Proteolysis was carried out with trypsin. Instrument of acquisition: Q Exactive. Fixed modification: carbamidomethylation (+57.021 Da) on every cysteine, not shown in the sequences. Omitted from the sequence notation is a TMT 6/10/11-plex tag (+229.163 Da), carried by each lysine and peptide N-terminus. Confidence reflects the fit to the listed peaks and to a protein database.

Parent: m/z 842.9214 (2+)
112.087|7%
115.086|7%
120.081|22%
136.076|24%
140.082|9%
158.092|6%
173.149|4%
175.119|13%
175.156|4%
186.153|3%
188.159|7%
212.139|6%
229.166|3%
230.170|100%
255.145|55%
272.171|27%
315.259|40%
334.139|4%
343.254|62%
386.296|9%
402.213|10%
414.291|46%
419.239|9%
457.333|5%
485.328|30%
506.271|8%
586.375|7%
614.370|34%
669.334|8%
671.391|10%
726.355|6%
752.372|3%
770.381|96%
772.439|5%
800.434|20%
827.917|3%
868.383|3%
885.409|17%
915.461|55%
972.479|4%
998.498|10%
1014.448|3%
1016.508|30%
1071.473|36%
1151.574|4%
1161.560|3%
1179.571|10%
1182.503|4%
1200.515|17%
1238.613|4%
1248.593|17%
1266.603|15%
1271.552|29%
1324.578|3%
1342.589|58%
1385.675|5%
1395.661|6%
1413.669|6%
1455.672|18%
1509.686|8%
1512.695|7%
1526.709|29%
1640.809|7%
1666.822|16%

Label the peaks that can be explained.
y1+ +R 175.119; y2+ +P 272.171; y3+ +F 419.239; y4+ +S 506.271; y5+ +Y 669.334; y6+ +T 770.381; y7+ +D 885.409; y8+ +E 1014.448; y9+ +G 1071.473; y10+ +E 1200.515; y11+ +A 1271.552; y12+ +A 1342.589; b1+ +L 343.254; b2+ +A 414.291; b3+ +A 485.328; b4+ +E 614.370; b5+ +G 671.391; b6+ +E 800.434; b7+ +D 915.461; b8+ +T 1016.508; b9+ +Y 1179.571; b10+ +S 1266.603; b11+ +F 1413.669; y1-NH3+ 158.092; y2-NH3+ 255.145; y3-NH3+ 402.213; y6-H2O+ 752.372; y7-NH3+ 868.383; y10-H2O+ 1182.503; y12-H2O+ 1324.578; b8-H2O+ 998.498; b9-H2O+ 1161.560; b10-H2O+ 1248.593; b11-H2O+ 1395.661; a1+ 315.259; a2+ 386.296; a3+ 457.333; a4+ 586.375; a6+ 772.439; a9+ 1151.574; a10+ 1238.613; a11+ 1385.675; immonium R-NH3 112.087; immonium F 120.081; immonium Y 136.076; whole tag 230.170

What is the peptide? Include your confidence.
LAAEGEDTYSFPR (0.99)

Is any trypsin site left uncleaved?
It has none.